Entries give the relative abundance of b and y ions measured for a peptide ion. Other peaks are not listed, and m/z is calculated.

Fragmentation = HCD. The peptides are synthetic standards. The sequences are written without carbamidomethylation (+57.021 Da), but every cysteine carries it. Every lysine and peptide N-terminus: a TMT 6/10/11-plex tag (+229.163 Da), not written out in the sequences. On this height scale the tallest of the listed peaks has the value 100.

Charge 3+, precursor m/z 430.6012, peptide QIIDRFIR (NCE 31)
m/z:120.081 height:4 id:Imm-F
m/z:175.119 height:48 id:y1
m/z:218.139 height:2 id:y3(2+)
m/z:288.203 height:8 id:y2
m/z:296.190 height:100 id:y4(2+)
m/z:353.703 height:4 id:y5(2+)
m/z:358.229 height:54 id:b1
m/z:410.245 height:4 id:y6(2+)
m/z:428.266 height:35 id:b5(2+)
m/z:435.271 height:27 id:y3
m/z:466.787 height:14 id:y7(2+)
m/z:471.313 height:72 id:b2
m/z:501.800 height:24 id:b6(2+)
m/z:558.342 height:28 id:b7(2+)
m/z:584.397 height:10 id:b3
m/z:591.373 height:4 id:y4
m/z:699.424 height:38 id:b4
m/z:706.399 height:1 id:y5
m/z:932.568 height:2 id:y7

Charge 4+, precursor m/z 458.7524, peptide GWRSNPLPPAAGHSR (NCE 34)
m/z:175.119 height:3 id:y1
m/z:200.109 height:4 id:y3(2+)
m/z:228.619 height:4 id:y4(2+)
m/z:262.151 height:4 id:y2
m/z:264.138 height:4 id:y5(2+)
m/z:348.183 height:5 id:y7(2+)
m/z:396.709 height:9 id:y8(2+)
m/z:399.210 height:3 id:y3
m/z:415.727 height:100 id:b5(2+)
m/z:456.231 height:14 id:y4
m/z:464.254 height:11 id:b6(2+)
m/z:520.796 height:55 id:b7(2+)
m/z:527.268 height:16 id:y5
m/z:569.322 height:4 id:b8(2+)
m/z:598.306 height:9 id:y6
m/z:617.848 height:2 id:b9(2+)
m/z:653.367 height:8 id:b10(2+)
m/z:688.885 height:1 id:b11(2+)
m/z:695.358 height:13 id:y7
m/z:717.396 height:1 id:b12(2+)
m/z:792.411 height:4 id:y8

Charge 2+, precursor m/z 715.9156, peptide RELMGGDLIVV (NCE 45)
m/z:118.086 height:1 id:y1
m/z:217.155 height:5 id:y2
m/z:386.271 height:3 id:b1
m/z:408.734 height:3 id:b5(2+)
m/z:437.244 height:3 id:b6(2+)
m/z:494.758 height:100 id:b7(2+)
m/z:515.314 height:2 id:b2
m/z:551.300 height:3 id:b8(2+)
m/z:873.481 height:2 id:b6
m/z:916.517 height:7 id:y9
m/z:988.508 height:45 id:b7
m/z:1101.592 height:4 id:b8

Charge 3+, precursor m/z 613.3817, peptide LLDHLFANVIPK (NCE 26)
m/z:237.168 height:3 id:y2(2+)
m/z:293.710 height:1 id:y3(2+)
m/z:354.716 height:14 id:b4(2+)
m/z:376.276 height:6 id:y1
m/z:411.258 height:23 id:b5(2+)
m/z:473.328 height:100 id:y2
m/z:484.792 height:21 id:b6(2+)
m/z:520.311 height:23 id:b7(2+)
m/z:571.365 height:3 id:b3
m/z:577.332 height:56 id:b8(2+)
m/z:586.413 height:33 id:y3
m/z:626.866 height:86 id:b9(2+)
m/z:683.408 height:24 id:b10(2+)
m/z:685.481 height:8 id:y4
m/z:708.424 height:9 id:b4
m/z:799.524 height:9 id:y5
m/z:821.508 height:5 id:b5
m/z:870.561 height:8 id:y6
m/z:968.577 height:1 id:b6
m/z:1017.629 height:4 id:y7
m/z:1039.614 height:1 id:b7

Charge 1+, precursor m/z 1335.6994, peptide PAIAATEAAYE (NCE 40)
m/z:327.223 height:4 id:b1
m/z:398.260 height:100 id:b2
m/z:511.344 height:59 id:b3
m/z:582.381 height:43 id:b4
m/z:653.418 height:20 id:b5
m/z:754.466 height:10 id:b6
m/z:883.509 height:7 id:b7
m/z:954.546 height:2 id:b8

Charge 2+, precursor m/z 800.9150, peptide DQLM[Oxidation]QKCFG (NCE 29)
m/z:345.197 height:100 id:b1
m/z:473.256 height:43 id:b2
m/z:586.340 height:43 id:b3
m/z:609.849 height:29 id:b6(2+)
m/z:689.865 height:43 id:b7(2+)
m/z:733.375 height:14 id:b4
m/z:740.396 height:57 id:y4
m/z:763.399 height:43 id:b8(2+)
m/z:868.455 height:29 id:y5
m/z:1378.722 height:14 id:b7

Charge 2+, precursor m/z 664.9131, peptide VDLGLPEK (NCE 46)
m/z:329.239 height:24 id:b1
m/z:376.276 height:34 id:y1
m/z:444.266 height:100 id:b2
m/z:505.318 height:7 id:y2
m/z:557.350 height:25 id:b3
m/z:602.371 height:48 id:y3
m/z:614.371 height:61 id:b4
m/z:715.455 height:3 id:y4
m/z:727.455 height:9 id:b5
m/z:772.477 height:4 id:y5
m/z:885.561 height:2 id:y6